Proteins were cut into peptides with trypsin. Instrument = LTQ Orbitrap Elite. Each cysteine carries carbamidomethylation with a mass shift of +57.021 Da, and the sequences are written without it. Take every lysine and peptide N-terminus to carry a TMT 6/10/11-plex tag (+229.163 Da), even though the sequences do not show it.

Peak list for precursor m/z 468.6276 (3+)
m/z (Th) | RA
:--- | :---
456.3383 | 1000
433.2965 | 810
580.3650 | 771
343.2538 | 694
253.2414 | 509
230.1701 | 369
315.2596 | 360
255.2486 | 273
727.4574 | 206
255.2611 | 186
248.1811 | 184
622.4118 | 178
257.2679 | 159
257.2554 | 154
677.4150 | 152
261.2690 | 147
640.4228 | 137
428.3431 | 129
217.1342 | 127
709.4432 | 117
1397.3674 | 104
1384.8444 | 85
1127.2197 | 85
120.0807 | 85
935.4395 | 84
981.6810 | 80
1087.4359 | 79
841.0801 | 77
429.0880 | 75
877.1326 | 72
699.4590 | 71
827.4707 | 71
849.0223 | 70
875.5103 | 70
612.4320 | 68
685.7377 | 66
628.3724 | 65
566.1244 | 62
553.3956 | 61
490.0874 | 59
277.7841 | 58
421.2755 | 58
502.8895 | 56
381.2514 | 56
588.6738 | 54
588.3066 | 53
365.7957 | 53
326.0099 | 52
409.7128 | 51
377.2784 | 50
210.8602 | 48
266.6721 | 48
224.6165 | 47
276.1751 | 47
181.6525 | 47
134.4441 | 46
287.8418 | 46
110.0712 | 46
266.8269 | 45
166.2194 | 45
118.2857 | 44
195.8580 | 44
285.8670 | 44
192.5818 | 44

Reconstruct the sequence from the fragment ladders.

Given a precursor m/z of 468.6276 and a charge of 3+, the neutral mass equals 1402.861 Da.

From a start of water plus a proton (19.018), the y ions read from the C-terminal end:
y2 433.2965: +414.2787 = a gap that may be G + K(+229.16) (this step gives no order)
y3 580.3650: +147.0685 = F
y4 677.4150: +97.0500 = P
Taking the last y ion from MH+ leaves 726.45 = an unread stretch

Reading from the N-terminal end, the b series starts at a proton (1.007):
b1 343.2538: +342.2465 = L/I with the terminal +229.16
b2 456.3383: +113.0845 = L/I
b3 553.3956: +97.0573 = P
b4 640.4228: +87.0272 = S
b5 727.4574: +87.0346 = S

That gives LLPSSPF<414.2787>; these steps do not settle the rest. Each L may be isoleucine.

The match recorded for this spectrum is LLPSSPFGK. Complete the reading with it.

414.2787 Da is GK[TMT6plex], whose residues add up to 414.279.
The peptide's calculated mass is 1402.859 Da.

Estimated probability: 99%
Explained peaks: 120.08 = imm(F); 230.17 = cleaved tag; 315.26 = a1; 343.25 = b1; 428.34 = a2; 433.30 = y2; 456.34 = b2; 553.40 = b3; 580.37 = y3; 612.43 = a4; 622.41 = b4-H2O; 640.42 = b4; 677.42 = y4; 699.46 = a5; 709.44 = b5-H2O; 727.46 = b5